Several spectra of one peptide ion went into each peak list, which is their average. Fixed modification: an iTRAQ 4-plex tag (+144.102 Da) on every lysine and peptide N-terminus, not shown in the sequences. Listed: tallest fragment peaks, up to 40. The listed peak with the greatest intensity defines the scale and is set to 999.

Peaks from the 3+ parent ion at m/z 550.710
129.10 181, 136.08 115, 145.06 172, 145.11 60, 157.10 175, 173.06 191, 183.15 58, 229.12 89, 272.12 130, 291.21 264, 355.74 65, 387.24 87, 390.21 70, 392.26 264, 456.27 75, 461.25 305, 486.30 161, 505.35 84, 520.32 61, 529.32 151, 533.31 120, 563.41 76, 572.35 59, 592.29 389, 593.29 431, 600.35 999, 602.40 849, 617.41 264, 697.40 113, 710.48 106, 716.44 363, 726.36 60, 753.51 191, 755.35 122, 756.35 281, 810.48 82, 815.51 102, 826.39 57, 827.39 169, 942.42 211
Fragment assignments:
291.21: y1 +K
563.41: y2 +K
710.48: y3 +F
355.74: y3++
617.41: y8++
145.11: tag ion
Peptide call: KPLLSIFKK [0.90]
Share of listed intensity explained: 11%; Backbone bonds with an ion: 4 of 8; Residues the ladder does not order: P2-I6

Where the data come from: Organism of origin: Plasmodium falciparum. Fragmentation mode: HCD.